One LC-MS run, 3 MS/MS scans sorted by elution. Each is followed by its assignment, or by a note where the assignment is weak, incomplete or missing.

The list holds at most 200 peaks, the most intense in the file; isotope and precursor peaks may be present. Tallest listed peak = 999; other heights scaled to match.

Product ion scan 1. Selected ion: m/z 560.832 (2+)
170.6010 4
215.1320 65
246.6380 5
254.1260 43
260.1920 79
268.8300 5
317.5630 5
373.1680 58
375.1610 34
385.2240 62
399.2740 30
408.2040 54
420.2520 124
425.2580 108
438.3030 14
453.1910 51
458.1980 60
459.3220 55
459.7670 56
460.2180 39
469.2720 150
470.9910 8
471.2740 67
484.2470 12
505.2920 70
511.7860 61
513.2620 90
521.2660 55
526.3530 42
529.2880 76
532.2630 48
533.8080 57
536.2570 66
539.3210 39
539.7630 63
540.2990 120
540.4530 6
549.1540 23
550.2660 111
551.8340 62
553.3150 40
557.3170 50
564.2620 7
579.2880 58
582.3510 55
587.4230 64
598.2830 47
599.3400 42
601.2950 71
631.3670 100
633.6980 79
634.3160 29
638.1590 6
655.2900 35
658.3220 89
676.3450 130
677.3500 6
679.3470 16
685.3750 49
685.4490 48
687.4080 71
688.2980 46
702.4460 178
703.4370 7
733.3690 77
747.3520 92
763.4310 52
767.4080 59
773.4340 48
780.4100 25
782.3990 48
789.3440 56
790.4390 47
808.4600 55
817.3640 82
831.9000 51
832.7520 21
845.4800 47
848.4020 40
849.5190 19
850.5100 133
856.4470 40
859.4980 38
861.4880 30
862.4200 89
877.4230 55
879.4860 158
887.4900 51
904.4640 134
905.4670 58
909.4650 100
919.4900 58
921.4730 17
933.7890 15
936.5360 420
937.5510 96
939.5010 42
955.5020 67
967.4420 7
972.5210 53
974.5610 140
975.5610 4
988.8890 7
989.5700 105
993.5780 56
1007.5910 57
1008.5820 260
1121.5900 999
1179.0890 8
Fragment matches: 260.1920: y2+ | 425.2580: y7++ | 459.3220: y4+ | 459.7670: y8-H2O++ | 551.8340: prec-H2O++ | 587.4230: y5+ | 685.4490: y6-NH3+ | 702.4460: y6+ | 733.3690: b7+ | 849.5190: y7+ | 861.4880: b8+ | 919.4900: y8-NH3+ | 936.5360: y8+ | 937.5510: y8+ M+1 | 974.5610: b9+ | 975.5610: b9+ M+1 | 989.5700: y9-H2O+ | 1007.5910: y9+
Ranked matches:
1. IASFDKAKLK [0.98]
Explained intensity: 22%
Species: Homo sapiens
Order taken from the database: none

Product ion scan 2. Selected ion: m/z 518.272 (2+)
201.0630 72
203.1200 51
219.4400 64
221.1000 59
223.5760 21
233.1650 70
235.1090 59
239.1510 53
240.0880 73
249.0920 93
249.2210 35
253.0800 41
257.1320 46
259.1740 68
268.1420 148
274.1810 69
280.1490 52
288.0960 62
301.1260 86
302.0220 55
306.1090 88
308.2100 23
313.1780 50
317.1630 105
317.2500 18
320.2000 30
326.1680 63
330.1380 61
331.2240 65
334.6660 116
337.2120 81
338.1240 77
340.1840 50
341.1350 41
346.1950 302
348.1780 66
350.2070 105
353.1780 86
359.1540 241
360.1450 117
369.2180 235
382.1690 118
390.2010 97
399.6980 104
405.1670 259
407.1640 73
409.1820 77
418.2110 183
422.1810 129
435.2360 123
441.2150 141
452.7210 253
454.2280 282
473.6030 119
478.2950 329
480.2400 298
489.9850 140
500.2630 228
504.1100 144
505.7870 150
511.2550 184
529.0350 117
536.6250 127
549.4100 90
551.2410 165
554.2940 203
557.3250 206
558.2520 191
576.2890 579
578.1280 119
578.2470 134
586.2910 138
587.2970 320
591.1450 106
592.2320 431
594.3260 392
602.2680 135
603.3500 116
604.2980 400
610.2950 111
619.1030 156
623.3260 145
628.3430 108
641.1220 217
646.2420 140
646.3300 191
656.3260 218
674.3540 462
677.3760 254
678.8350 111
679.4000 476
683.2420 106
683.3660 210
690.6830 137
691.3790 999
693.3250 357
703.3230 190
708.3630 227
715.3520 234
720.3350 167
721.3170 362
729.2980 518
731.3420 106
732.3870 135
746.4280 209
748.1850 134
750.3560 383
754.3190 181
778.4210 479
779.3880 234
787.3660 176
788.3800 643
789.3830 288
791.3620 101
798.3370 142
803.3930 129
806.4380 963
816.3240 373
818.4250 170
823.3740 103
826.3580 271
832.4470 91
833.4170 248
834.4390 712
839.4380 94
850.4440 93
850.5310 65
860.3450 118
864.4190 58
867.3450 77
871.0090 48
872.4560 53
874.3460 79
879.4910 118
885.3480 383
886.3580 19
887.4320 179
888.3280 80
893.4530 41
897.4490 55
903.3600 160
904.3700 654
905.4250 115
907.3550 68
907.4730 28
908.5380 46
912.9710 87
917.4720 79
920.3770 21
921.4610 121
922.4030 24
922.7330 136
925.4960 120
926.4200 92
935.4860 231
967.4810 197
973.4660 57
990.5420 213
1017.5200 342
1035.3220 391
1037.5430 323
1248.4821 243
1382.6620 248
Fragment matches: 334.6660: b6-H2O++ | 341.1350: b3-H2O+ | 350.2070: y3+ | 359.1540: b3+ | 452.7210: b8++ | 478.2950: y4+ | 558.2520: b5+ | 677.3760: y6+ | 806.4380: y7+ | 833.4170: b7+ | 887.4320: b8-NH3+ | 917.4720: y8-NH3+
Ranked matches:
1. TQEAQKFAL [0.75]

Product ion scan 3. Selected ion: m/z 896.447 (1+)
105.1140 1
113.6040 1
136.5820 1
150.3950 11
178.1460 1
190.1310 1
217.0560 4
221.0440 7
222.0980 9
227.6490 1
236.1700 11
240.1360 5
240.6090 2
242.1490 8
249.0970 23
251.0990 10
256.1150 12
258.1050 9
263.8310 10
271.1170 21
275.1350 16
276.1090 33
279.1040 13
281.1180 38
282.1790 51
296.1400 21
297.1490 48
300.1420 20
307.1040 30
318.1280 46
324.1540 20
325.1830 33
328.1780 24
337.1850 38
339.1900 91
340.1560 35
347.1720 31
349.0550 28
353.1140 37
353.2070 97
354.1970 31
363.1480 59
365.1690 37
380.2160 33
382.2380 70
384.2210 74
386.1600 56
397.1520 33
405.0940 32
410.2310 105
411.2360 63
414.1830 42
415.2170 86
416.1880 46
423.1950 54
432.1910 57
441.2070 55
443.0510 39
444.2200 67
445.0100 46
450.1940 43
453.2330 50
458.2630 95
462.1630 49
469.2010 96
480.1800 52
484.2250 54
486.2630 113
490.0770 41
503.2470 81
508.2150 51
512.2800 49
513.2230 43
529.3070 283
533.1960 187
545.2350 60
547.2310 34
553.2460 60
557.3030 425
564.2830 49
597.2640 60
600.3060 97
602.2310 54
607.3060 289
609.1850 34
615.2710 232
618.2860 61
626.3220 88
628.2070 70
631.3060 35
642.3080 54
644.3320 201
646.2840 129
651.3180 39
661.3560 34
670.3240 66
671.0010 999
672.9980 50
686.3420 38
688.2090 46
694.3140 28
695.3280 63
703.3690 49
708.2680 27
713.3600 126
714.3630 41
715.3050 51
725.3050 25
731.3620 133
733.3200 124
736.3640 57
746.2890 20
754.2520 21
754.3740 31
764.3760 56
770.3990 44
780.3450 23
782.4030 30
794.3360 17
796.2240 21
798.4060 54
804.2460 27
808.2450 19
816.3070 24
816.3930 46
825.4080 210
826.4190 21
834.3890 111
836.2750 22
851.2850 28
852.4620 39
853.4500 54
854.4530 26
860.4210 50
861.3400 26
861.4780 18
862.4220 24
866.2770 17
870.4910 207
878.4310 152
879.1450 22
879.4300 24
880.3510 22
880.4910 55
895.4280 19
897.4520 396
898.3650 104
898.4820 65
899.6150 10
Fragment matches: 242.1490: internal-IAG | 282.1790: b3+ | 382.2380: a5+ | 410.2310: b5+ | 411.2360: b5+ M+1 | 469.2010: y4-H2O+ | 486.2630: internal-PIAGF | 529.3070: a6+ | 557.3030: b6+ | 597.2640: y6-H2O+ | 615.2710: y6+ | 626.3220: b7-H2O+ | 644.3320: b7+ | 703.3690: a8+ | 713.3600: b8-H2O+ | 714.3630: b8-H2O+ M+1 | 731.3620: b8+ | 825.4080: y8+ | 826.4190: y8+ M+1 | 878.4310: prec-H2O+ | 879.4300: prec-H2O+ M+1
Ranked matches:
1. APIAGFSSF [0.95]
Explained intensity: 27%
Species: Homo sapiens
Order taken from the database: P2-I3, A4-G5

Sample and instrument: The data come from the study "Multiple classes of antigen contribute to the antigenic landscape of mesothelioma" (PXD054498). This sample is of Homo sapiens origin. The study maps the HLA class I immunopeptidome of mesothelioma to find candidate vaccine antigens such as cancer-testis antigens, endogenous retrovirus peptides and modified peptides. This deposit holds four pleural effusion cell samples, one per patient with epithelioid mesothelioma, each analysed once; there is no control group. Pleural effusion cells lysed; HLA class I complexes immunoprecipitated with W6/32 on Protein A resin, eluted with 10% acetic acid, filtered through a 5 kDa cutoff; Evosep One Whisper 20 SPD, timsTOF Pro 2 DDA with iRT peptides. The sample: material: pleural effusion cells; clinical group: epithelioid malignant pleural mesothelioma; extract: HLA class I peptides (W6/32 immunoprecipitation). Was there a digestion step? No, the peptides were measured without protease treatment. Instrument = Bruker Daltonics timsTOF series.